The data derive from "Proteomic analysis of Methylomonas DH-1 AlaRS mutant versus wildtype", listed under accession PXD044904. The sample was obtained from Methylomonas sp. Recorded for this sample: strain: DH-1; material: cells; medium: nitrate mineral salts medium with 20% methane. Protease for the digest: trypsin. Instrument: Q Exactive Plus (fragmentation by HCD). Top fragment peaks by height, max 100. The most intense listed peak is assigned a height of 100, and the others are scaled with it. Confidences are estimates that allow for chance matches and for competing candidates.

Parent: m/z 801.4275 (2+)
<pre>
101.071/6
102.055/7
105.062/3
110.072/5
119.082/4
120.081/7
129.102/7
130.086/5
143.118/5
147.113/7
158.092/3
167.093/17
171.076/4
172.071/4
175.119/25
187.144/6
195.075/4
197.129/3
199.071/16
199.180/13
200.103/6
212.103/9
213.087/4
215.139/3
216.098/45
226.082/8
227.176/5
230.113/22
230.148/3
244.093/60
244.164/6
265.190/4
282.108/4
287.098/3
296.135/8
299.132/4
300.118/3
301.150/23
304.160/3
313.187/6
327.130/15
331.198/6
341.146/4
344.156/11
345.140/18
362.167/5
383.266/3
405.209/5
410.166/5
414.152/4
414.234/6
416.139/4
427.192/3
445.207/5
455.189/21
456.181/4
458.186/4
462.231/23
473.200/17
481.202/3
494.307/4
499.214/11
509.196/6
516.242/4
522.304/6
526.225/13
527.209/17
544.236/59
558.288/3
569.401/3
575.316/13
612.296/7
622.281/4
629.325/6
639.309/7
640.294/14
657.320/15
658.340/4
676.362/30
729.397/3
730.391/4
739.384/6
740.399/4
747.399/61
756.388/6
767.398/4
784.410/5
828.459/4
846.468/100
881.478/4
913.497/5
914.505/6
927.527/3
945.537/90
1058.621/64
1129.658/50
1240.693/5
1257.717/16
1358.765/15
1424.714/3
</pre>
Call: [Carbamidomethyl]-GETQALVVATLGTER, 35%; or GE[Carbamidomethyl]TQALVVATLGTER, 30%; or none of these, 35%
The fragments leave the site open.
Precursor neutral mass: 1600.840 Da
Ions assigned under the best match: 101.071: Q immonium | 102.055: E immonium | 158.092: y1-NH3 | 175.119: y1 | 187.144: int(TL-CO) | 197.129: int(TL-H2O) | 200.103: int(QA) | 212.103: int(TQ-H2O) | 215.139: int(TL) | 216.098: a2 | 226.082: b2-H2O | 230.113: int(TQ) | 244.093: b2 | 301.150: int(TQA) | 304.160: y2 | 313.187: int(QAL) | 327.130: b3-H2O | 345.140: b3 | 383.266: int(ALVV) | 405.209: y3 | 414.234: int(TQAL) | 445.207: y4-NH3 | 455.189: b4-H2O | 462.231: y4 | 473.200: b4 | 516.242: a5 | 526.225: b5-H2O | 527.209: b5-NH3 | 544.236: b5 | 558.288: y5-NH3 | 575.316: y5 | 629.325: a6 | 639.309: b6-H2O | 640.294: b6-NH3 | 657.320: b6 | 676.362: y6 | 747.399: y7 | 756.388: b7 | 828.459: y8-H2O | 846.468: y8 | 927.527: y9-H2O | 945.537: y9 | 1058.621: y10 | 1129.658: y11 | 1240.693: y12-NH3 | 1257.717: y12 | 1358.765: y13